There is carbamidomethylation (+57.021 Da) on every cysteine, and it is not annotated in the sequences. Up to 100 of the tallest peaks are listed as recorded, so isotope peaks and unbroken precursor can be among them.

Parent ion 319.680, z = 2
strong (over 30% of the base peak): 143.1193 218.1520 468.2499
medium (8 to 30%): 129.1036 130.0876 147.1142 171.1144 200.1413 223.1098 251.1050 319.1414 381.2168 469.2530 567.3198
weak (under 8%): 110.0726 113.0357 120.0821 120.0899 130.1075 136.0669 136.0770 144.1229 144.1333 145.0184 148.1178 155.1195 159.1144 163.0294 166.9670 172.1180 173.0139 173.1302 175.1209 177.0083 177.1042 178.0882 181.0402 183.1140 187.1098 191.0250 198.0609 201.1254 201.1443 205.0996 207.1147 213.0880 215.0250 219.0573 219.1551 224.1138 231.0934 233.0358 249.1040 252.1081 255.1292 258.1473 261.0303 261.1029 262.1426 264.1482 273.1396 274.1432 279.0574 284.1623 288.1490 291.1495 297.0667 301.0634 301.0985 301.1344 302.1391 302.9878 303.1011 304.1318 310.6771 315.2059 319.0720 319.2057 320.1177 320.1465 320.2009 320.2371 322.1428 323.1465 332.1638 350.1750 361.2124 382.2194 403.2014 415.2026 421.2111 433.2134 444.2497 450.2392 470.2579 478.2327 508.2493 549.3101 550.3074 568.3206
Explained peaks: 147.1142 [y1], 218.1520 [y2], 381.2168 [y3], 468.2499 [y4], 567.3198 [y5], 284.1623 [y5++], 171.1144 [b2], 258.1473 [b3], 421.2111 [b4], 129.1036 [y1-H2O], 130.0876 [y1-NH3], 200.1413 [y2-H2O], 201.1254 [y2-NH3], 450.2392 [y4-H2O], 549.3101 [y5-H2O], 403.2014 [b4-H2O], 143.1193 [a2], 310.6771 [prec-H2O++], 159.1144 [int. VS-CO], 187.1098 [int. VS], 223.1098 [int. SY-CO], 251.1050 [int. SY], 304.1318 [int. SYA-H2O], 322.1428 [int. SYA], 332.1638 [int. VSY-H2O], 350.1750 [int. VSY], 136.0770 [Y immonium], 130.1075 [y1-H2O 13C], 144.1229 [a2 13C], 148.1178 [y1 13C], 172.1180 [b2 13C], 201.1443 [y2-H2O 13C], 219.1551 [y2 13C], 224.1138 [int. SY-CO 13C], 252.1081 [int. SY 13C], 323.1465 [int. SYA 13C], 382.2194 [y3 13C], 469.2530 [y4 13C], 470.2579 [y4 13C2], 568.3206 [y5 13C]
Possible identities: {"AVSYAK": 0.99}
Molecular formula: C29H47N7O9
Calculated monoisotopic mass: 637.3435 Da
Backbone bonds with an ion: 5 of 5
Protein: E3 ubiquitin-protein ligase COP1 (COP1, Q8NHY2)
Species: Homo sapiens
Neutral mass: 637.345 Da
Stretches of unproven order: none

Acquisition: The biological material was derived from Homo sapiens. Protease for the digest: trypsin. Fragmentation = HCD.